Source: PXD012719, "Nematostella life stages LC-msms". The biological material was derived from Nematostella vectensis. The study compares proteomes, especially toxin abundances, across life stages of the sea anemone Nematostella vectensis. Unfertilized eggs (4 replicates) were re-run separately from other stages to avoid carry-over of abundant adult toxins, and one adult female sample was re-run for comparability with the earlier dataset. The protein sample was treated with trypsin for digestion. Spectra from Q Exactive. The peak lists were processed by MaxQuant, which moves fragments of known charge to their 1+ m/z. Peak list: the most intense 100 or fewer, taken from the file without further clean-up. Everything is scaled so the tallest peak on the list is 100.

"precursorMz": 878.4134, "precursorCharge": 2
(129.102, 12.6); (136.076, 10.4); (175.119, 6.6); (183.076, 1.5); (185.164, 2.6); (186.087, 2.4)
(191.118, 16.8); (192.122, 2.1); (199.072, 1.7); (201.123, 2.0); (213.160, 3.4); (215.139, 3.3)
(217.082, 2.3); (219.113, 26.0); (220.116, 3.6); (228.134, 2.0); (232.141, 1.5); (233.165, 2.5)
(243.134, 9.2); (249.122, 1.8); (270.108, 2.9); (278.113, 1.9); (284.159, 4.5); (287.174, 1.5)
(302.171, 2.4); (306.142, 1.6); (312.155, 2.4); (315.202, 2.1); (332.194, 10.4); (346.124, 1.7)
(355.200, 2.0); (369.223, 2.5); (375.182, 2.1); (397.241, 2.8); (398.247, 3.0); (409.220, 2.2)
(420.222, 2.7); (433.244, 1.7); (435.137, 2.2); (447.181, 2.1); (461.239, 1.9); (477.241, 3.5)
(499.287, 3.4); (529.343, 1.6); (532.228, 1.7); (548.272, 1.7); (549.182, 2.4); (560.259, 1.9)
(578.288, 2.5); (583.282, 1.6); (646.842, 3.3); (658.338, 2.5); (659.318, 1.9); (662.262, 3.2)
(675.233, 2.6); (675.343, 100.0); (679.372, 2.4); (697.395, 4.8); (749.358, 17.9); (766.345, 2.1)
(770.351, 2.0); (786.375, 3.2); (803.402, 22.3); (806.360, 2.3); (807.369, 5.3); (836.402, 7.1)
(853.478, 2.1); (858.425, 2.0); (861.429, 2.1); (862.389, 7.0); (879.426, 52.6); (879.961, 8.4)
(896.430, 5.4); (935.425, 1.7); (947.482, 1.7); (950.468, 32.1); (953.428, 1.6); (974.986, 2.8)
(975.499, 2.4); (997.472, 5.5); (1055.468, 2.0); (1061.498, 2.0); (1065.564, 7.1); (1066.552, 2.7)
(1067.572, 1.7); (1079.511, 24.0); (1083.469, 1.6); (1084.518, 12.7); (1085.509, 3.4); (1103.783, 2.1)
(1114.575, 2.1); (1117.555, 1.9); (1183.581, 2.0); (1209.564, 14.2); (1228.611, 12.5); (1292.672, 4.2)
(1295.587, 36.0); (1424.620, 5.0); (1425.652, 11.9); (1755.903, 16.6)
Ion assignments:
175.119: y1
232.141: y2
420.222: y4
477.241: y5
578.288: y6
675.343: y7
803.402: y8
950.468: y9
1079.511: y10
1295.587: y12
1424.620: y13
219.113: b2
332.194: b3
461.239: b4
548.272: b5
806.360: b7
953.428: b8
786.375: y8-NH3
1061.498: y10-H2O
935.425: b8-H2O
191.118: a2
433.244: a4
199.072: internal ES-H2O
215.139: internal LE-CO
217.082: internal ES
243.134: internal LE
346.124: internal ESE
192.122: a2 13C
220.116: b2 13C
First choice: AFLESEEFQPTGSTGR
Reliability: very strong, 99%
Modifications: none
Chemical formula: C76H114N20O28
Calculated monoisotopic mass: 1754.8111 Da
Precursor mass error: +0.6 ppm
Bond coverage: 13 of 15
Protein's organism: Nematostella vectensis
Neutral mass: 1754.812 Da